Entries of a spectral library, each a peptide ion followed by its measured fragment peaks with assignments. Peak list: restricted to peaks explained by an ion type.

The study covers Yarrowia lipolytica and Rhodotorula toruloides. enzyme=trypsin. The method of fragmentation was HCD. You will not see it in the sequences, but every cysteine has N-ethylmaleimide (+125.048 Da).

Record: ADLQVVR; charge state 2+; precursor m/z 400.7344
158.092 (4) = y1-NH3; 159.075 (20) = a2; 175.118 (29) = y1; 187.070 (21) = b2; 199.143 (3) = int VV;
201.122 (14) = int DL-CO; 228.134 (3) = int QV; 229.118 (3) = int DL; 242.150 (22) = int LQ; 257.160 (6) = y2-NH3;
274.186 (22) = y2; 299.187 (3) = y5-NH3^2; 300.154 (6) = b3; 307.701 (9) = y5^2; 341.217 (3) = int LQV;
356.229 (3) = y3-NH3; 373.255 (82) = y3; 428.213 (3) = b4; 483.303 (7) = y4-H2O; 484.287 (26) = y4-NH3;
501.314 (100) = y4; 597.371 (3) = y5-NH3; 614.398 (67) = y5; 712.402 (4) = y6-NH3; 729.424 (31) = y6
Confidence in the match: near certain

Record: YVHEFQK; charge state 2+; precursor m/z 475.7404
110.070 (14) = immonium H; 120.080 (3) = immonium F; 129.101 (22) = y1-H2O; 130.085 (9) = y1-NH3; 136.075 (47) = immonium Y;
147.112 (15) = y1; 235.143 (74) = a2; 237.133 (3) = int VH; 258.144 (4) = y2-NH3; 263.138 (10) = b2;
267.108 (10) = int HE; 275.171 (3) = y2; 276.134 (4) = int FQ; 336.159 (4) = y5-NH3^2; 344.673 (100) = y5^2;
382.186 (4) = b3-H2O; 394.207 (20) = y6^2; 396.166 (6) = int HEF-H2O; 400.197 (17) = b3; 414.176 (7) = int HEF;
422.239 (15) = y3; 467.227 (5) = p-NH3^2; 529.240 (11) = b4; 533.270 (5) = y4-H2O; 542.235 (10) = int HEFQ;
551.282 (21) = y4; 648.313 (3) = a5; 670.329 (5) = y5-H2O; 671.317 (3) = y5-NH3; 676.308 (10) = b5;
688.340 (87) = y5; 787.406 (9) = y6; 804.366 (7) = b6
Confidence in the match: near certain

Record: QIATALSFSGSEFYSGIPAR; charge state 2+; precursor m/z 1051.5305
175.119 (6) = y1; 214.155 (30) = a2; 242.150 (18) = b2; 295.176 (8) = b3-H2O; 296.160 (5) = b3-NH3;
313.187 (14) = b3; 343.209 (63) = y3; 396.225 (10) = b4-H2O; 397.211 (7) = b4-NH3; 414.238 (8) = b4;
467.262 (14) = b5-H2O; 468.248 (18) = b5-NH3; 485.273 (9) = b5; 513.315 (9) = y5; 581.329 (7) = b6-NH3;
598.354 (6) = b6; 600.346 (16) = y6; 667.379 (8) = b7-H2O; 763.410 (10) = y7; 910.479 (16) = y8;
1039.527 (10) = y9; 1042.525 (42) = p-H2O^2; 1126.557 (14) = y10; 1183.577 (47) = y11; 1270.609 (72) = y12;
1417.677 (61) = y13; 1486.707 (7) = y14-H2O; 1504.710 (100) = y14; 1617.793 (43) = y15; 1688.831 (20) = y16;
1789.878 (14) = y17; 1860.909 (19) = y18
Confidence in the match: near certain

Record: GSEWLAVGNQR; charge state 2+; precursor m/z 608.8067
127.050 (7) = b2-H2O; 145.060 (3) = b2; 159.092 (20) = immonium W; 175.119 (5) = y1; 256.093 (12) = b3-H2O;
272.176 (7) = int WL-CO; 274.104 (7) = b3; 298.119 (3) = int EW-H2O; 300.171 (6) = int WL; 316.130 (7) = int EW;
403.160 (3) = int SEW; 417.220 (5) = y3; 432.188 (7) = a4; 457.217 (3) = y4-NH3; 460.183 (10) = b4;
474.243 (55) = y4; 500.253 (3) = int EWLA; 555.258 (4) = b5-H2O; 573.310 (42) = y5; 626.301 (4) = b6-H2O;
627.320 (4) = y6-NH3; 644.348 (100) = y6; 743.376 (4) = b7; 757.433 (55) = y7; 943.512 (20) = y8
Confidence in the match: near certain

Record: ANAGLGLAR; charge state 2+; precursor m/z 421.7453
158.092 (14) = a2; 169.060 (23) = b2-NH3; 175.118 (17) = y1; 186.086 (62) = b2; 228.133 (5) = int GLG;
229.129 (6) = a3; 240.097 (4) = b3-NH3; 243.108 (5) = int NAG; 246.155 (7) = y2; 257.124 (9) = b3;
297.119 (29) = b4-NH3; 299.170 (5) = int AGLG; 314.150 (10) = b4; 359.240 (6) = y3; 399.234 (6) = y4-NH3;
416.261 (100) = y4; 529.345 (35) = y5; 586.366 (85) = y6; 657.404 (93) = y7; 771.448 (7) = y8
Confidence in the match: near certain

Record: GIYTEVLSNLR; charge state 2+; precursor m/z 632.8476
136.075 (86) = immonium Y; 143.117 (39) = a2; 171.112 (13) = b2; 237.122 (15) = int YT-CO; 247.107 (10) = int YT-H2O;
265.117 (22) = int YT; 330.165 (7) = int TEV; 334.175 (17) = b3; 402.246 (12) = y3; 435.223 (9) = b4;
489.278 (65) = y4; 538.790 (34) = y9-H2O^2; 546.254 (17) = b5-H2O; 547.797 (9) = y9^2; 602.361 (89) = y5;
623.840 (29) = p-H2O^2; 645.326 (11) = b6-H2O; 663.334 (8) = b6; 701.430 (89) = y6; 830.473 (84) = y7;
931.519 (100) = y8; 1076.582 (8) = y9-H2O; 1094.582 (55) = y9
Confidence in the match: near certain